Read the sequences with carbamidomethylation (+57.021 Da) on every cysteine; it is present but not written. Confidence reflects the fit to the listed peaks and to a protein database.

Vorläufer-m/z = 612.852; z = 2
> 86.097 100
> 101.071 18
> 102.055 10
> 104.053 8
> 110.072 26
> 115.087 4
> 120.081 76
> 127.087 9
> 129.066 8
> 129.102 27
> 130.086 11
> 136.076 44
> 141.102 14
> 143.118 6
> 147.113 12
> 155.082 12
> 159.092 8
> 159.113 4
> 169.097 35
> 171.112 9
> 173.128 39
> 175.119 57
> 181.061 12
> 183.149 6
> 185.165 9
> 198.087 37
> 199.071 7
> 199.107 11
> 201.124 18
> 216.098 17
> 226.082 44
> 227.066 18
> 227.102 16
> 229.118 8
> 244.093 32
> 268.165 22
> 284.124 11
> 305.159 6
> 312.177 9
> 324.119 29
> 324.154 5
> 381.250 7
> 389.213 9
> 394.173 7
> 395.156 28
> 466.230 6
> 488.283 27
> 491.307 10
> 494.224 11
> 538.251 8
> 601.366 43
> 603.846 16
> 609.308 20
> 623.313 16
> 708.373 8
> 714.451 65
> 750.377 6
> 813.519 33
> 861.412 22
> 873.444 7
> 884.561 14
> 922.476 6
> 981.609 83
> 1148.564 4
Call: QDPAVLLVVDR [99%]
Backbone bonds with an ion: 8 of 10
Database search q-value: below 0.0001
From protein: CheW-like domain-containing protein (MXAN_6030, Q1CZK8)
Residues: 105-115
Precursor neutral mass: 1223.689 Da
Order taken from the database: Q1-D2, V9-D10
Explained peaks: 175.119 (y1 +R), 389.213 (y3 +VD), 488.283 (y4 +V), 601.366 (y5 +L), 714.451 (y6 +L), 813.519 (y7 +V), 884.561 (y8 +A), 981.609 (y9 +P), 491.307 (y9++), 244.093 (b2 +QD), 226.082 (b2-H2O), 227.066 (b2-NH3), 324.119 (b3-NH3), 394.173 (b4-H2O), 395.156 (b4-NH3), 494.224 (b5-NH3), 101.071 (a1), 216.098 (a2), 603.846 (p-H2O++), 141.102 (int(PA-CO)), 143.118 (int(AV-CO)), 169.097 (int(PA)), 171.112 (int(AV)), 268.165 (int(PAV)), 284.124 (int(DPA)), 381.250 (int(PAVL)), 86.097 (immonium L/I)

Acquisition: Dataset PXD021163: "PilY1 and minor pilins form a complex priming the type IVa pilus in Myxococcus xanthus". Sample: Myxococcus xanthus DK 1622. Experimental condition: strain: DK1622 derivative. Digestion protease: trypsin. Mass spectrometer: Q Exactive.